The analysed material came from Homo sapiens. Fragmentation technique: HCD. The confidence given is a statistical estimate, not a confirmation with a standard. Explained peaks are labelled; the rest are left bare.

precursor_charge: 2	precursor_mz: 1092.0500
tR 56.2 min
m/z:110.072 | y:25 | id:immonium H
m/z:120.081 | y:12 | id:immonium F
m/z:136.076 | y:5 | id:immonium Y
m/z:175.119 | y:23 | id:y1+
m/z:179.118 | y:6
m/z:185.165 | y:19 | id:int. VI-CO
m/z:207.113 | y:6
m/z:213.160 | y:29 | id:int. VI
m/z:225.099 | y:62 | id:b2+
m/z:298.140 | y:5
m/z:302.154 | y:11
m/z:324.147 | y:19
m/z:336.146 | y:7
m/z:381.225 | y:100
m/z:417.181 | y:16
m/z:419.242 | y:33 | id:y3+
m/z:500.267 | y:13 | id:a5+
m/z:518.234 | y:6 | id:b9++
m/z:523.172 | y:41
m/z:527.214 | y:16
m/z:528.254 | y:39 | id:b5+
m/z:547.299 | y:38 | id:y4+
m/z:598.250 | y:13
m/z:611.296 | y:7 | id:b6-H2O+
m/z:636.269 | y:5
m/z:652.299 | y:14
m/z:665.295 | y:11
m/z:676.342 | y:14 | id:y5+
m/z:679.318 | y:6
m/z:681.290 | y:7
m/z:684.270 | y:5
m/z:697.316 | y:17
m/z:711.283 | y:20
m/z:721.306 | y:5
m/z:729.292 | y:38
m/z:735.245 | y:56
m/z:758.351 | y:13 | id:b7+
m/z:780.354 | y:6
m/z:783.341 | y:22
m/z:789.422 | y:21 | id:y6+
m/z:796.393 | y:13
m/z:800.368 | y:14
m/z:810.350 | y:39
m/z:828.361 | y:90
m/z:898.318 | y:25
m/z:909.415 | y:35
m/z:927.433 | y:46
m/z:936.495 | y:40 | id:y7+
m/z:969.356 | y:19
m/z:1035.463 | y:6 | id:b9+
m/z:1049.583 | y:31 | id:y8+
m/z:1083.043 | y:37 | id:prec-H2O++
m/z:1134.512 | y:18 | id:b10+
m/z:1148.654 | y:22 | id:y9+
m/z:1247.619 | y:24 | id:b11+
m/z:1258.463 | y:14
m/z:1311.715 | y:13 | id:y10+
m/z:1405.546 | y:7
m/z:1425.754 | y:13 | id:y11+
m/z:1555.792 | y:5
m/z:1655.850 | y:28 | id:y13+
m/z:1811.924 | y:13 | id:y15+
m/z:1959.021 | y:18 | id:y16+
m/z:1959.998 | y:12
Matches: {"HSFGVTENYVIFLEQPFR": "99%"}
Modifications: none
Chemical formula: C103H147N25O28
Mass error: +0.3 ppm
Matched intensity: 45%
Protein match: Beta,beta-carotene 15,15'-dioxygenase (BCO1, Q9HAY6)
Position in protein: 237-254
Neutral mass: 2182.085 Da
Order taken from the database: H1-S2, G4-V5, T6-E7, P16-F17